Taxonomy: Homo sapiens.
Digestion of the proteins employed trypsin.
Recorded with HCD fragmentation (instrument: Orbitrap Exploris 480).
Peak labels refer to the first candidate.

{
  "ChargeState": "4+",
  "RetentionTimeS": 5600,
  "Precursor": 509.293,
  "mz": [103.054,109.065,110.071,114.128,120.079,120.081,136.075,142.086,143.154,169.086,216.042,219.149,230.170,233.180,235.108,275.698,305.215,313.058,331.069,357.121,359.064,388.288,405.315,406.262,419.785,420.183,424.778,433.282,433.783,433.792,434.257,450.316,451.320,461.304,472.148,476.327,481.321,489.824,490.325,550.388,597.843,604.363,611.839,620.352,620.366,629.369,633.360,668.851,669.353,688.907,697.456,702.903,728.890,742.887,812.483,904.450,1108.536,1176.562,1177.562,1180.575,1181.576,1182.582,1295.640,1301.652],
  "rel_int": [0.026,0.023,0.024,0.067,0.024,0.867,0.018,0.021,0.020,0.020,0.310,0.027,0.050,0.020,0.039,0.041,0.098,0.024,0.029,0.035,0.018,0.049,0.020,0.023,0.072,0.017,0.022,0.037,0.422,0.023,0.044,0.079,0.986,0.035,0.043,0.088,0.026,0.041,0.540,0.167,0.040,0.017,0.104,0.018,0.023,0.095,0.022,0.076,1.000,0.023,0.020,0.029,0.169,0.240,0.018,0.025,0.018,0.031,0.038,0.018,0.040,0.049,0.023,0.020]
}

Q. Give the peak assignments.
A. [(451.320, "y1"), (550.388, "y2"), (275.698, "y2++"), (697.456, "y3"), (812.483, "y4"), (434.257, "b1"), (433.783, "b2++"), (490.325, "b3++"), (611.839, "b4++"), (669.353, "b5++"), (742.887, "b6++"), (424.778, "b2-H2O++"), (481.321, "b3-H2O++"), (406.262, "a1"), (331.069, "internal-Y[+79.9663]D-CO"), (357.121, "internal-LY[+79.9663]"), (359.064, "internal-Y[+79.9663]D"), (472.148, "internal-LY[+79.9663]D"), (904.450, "internal-K[+304.2071]LY[+79.9663]D"), (120.081, "immonium F"), (136.075, "immonium Y"), (216.042, "immonium Y(ph)"), (305.215, "tag ion")]

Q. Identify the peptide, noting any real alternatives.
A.
1) [+304.2071]-EK[+304.2071]LY[+79.9663]DFVK[+304.2071] (99%)

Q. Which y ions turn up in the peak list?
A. y1, y2, y3 and y4.

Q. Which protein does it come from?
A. Phosphatidylinositol 3,4,5-trisphosphate 5-phosphatase 1 (INPP5D, Q92835), residues 862 to 869.

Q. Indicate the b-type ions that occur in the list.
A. b1, b2, b3, b4, b5 and b6.

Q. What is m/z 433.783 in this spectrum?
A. m/z 433.783 is due to b2++, that is, the first 2 residues (EK), charge 2+.